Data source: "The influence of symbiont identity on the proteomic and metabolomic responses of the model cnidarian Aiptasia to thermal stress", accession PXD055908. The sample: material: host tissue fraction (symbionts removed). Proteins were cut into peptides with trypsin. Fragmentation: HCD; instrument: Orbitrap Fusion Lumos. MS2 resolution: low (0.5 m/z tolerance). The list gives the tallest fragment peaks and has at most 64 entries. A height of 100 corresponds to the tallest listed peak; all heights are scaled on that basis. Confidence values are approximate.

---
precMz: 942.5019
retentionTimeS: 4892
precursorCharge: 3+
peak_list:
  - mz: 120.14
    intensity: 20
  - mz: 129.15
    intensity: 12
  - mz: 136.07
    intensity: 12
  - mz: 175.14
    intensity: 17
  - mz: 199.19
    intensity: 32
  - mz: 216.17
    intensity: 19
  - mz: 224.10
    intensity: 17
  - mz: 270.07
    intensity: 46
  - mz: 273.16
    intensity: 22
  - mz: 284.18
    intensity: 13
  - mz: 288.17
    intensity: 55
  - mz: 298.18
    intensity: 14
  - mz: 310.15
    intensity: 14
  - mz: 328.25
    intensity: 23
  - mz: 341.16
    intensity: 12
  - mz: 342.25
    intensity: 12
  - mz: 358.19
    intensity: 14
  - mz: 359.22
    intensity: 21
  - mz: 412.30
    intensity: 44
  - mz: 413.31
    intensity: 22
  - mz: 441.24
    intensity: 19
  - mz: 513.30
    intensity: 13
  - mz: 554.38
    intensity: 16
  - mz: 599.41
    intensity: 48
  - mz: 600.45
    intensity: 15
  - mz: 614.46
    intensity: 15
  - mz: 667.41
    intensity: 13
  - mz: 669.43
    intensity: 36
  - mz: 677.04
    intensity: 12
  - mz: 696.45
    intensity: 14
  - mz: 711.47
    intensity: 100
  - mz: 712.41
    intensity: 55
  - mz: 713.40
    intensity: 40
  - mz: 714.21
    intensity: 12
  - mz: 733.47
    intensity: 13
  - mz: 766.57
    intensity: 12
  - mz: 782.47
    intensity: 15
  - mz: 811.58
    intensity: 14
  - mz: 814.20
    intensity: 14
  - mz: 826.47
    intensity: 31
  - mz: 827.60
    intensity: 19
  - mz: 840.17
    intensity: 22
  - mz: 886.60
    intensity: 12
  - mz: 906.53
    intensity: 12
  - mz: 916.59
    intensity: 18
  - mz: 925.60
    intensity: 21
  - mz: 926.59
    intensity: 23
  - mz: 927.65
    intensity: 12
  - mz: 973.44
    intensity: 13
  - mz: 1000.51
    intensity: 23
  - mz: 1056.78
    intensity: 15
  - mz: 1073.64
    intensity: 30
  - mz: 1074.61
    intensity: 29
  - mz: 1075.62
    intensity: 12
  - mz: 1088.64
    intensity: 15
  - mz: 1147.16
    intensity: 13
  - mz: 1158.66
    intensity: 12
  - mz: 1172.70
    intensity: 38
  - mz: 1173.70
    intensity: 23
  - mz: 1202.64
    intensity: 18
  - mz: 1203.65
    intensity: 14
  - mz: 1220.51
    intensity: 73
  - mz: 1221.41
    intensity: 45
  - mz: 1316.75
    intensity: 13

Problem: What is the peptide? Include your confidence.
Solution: ESAVPTEILDIVDKLNYVDPTPIQR, 0.99

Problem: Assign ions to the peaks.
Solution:
136.07: imm Y
175.14: y1
199.19: b2-H2O
270.07: b3-H2O
288.17: b3
359.22: a4
513.30: y4
614.46: y5
667.41: y17+++
696.45: b7-H2O
711.47: y6
712.41: y6 isotope
814.20: y21+++
826.47: y7
925.60: y8
1000.51: b18++ or y17++
1056.78: y18++
1088.64: y9
1202.64: y10
1203.65: y10 isotope
1220.51: y21++